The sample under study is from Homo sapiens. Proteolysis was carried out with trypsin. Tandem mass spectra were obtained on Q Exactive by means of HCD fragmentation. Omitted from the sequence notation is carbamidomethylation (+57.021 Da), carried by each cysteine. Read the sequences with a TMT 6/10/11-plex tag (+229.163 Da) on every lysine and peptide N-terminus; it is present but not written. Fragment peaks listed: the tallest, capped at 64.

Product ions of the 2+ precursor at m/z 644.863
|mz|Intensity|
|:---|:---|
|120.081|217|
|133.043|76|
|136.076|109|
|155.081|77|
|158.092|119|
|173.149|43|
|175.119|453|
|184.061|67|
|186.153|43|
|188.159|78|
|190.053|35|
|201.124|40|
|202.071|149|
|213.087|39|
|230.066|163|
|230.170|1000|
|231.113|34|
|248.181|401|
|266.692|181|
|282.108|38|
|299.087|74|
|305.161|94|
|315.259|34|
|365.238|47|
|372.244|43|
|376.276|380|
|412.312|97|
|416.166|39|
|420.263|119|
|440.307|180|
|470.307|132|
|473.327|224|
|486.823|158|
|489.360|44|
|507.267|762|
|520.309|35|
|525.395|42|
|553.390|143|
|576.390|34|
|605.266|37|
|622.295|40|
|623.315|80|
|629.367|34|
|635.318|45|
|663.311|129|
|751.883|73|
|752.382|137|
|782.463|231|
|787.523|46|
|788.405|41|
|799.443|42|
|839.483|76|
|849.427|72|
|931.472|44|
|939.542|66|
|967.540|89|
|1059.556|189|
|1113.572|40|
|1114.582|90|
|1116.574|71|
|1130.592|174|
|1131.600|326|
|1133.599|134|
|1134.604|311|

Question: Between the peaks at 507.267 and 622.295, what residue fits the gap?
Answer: Gap of 115.028 observed, consistent with residue mass 115.027 for aspartate (D).

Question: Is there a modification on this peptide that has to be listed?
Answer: None to report.

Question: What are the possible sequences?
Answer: PLLNDGQFR
Est. probability: 99%

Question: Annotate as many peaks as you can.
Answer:
120.081,Imm-F
158.092,y1-NH3
175.119,y1
230.170,intact tag
305.161,y2-NH3
412.312,a2
440.307,b2
507.267,y4
525.395,a3
553.390,b3
605.266,y5-NH3
622.295,y5
782.463,b5
839.483,b6
849.427,y7
939.542,a7
967.540,b7

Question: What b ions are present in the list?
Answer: b2, b3, b5, b6 and b7.

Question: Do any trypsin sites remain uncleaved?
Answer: The peptide contains none.

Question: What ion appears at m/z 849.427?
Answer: What appears at m/z 849.427 is y7, namely the last 7 residues (LNDGQFR), charge 1+.